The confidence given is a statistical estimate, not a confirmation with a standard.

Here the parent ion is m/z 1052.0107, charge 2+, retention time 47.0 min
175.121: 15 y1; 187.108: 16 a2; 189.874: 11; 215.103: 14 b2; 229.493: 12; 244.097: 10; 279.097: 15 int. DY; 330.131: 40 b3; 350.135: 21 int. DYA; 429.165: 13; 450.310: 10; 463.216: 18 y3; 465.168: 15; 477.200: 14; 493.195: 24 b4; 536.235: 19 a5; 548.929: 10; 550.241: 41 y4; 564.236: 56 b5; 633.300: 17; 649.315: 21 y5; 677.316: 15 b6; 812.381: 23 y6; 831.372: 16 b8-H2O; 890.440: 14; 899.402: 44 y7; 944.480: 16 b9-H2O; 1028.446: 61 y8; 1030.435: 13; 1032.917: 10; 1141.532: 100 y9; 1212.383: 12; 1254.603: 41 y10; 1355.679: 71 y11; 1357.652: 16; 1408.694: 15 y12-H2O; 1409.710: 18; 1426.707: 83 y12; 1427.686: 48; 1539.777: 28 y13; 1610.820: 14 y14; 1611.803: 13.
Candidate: DVDYAIATLLESYVSC(+57.02)QR
Match probability: 0.99
Competing matches: none in contention
PTMs: carbamidomethylation on C16
Backbone bonds with an ion: 15 of 17
Neutral mass: 2102.007 Da

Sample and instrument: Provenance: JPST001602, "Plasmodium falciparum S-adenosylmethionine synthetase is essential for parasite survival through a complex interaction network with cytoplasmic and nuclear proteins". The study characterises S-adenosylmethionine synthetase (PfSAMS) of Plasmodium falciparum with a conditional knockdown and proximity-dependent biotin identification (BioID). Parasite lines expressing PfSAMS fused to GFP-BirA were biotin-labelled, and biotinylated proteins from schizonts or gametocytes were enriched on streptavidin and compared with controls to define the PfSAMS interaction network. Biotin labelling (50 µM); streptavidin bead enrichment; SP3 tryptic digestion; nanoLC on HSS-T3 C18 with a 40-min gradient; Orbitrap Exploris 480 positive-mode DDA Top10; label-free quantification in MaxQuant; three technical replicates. Experimental condition: organism: Plasmodium falciparum; strain: NF54; extract: streptavidin pull-down of biotinylated proteins; method: nanoLC-MS/MS Orbitrap Exploris 480 DDA positive mode. The digesting enzyme was trypsin. Fragmentation by HCD.